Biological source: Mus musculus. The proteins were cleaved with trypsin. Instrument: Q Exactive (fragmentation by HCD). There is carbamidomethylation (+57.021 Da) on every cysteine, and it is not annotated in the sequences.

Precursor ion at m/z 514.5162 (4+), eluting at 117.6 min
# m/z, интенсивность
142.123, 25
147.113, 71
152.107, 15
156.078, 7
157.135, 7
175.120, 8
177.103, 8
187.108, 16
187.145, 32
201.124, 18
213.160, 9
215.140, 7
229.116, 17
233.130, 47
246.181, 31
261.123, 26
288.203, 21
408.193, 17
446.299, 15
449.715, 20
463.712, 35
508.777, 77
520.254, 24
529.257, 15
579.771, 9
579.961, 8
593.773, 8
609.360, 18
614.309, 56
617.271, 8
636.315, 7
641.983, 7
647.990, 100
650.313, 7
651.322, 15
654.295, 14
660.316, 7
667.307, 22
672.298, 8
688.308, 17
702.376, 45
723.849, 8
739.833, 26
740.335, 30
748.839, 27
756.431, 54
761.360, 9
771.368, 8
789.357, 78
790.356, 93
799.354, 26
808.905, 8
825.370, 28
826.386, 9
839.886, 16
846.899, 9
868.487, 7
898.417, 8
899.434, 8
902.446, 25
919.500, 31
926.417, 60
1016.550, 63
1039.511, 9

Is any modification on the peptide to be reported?
No modification to report.

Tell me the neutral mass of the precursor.
Mass (neutral) 2054.036 Da, computed as (m/z − 1.00728) × 4.

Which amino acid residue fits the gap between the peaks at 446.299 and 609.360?
The separation is 163.061, consistent with tyrosine (Y) at residue mass 163.063.

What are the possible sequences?
LTAREAMEHPYFYTVVK
How sure: confident, 99%

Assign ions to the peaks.
y1: 147.113
a2: 187.145
int TV: 201.124
b2: 215.140
int PY-CO: 233.130
y2: 246.181
int PY: 261.123
int PYF: 408.193
y4: 446.299
y8++: 508.777
b9++: 520.254
y5: 609.360
y15+++: 614.309
y16+++: 647.990
b11++: 650.313
b12++: 723.849
y6: 756.431
int PYFYTV: 771.368
b14-H2O++: 846.899
b8: 902.446
y7: 919.500
y8: 1016.550
b9: 1039.511

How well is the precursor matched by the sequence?
Since the calculated m/z is 514.5147, the error works out to +3.0 ppm.

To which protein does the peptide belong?
Casein kinase II subunit alpha (Csnk2a1, Q60737), residues 313 to 329.

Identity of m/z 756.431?
The annotation at m/z 756.431 is y6, which stands for the last 6 residues (FYTVVK), charge 1+.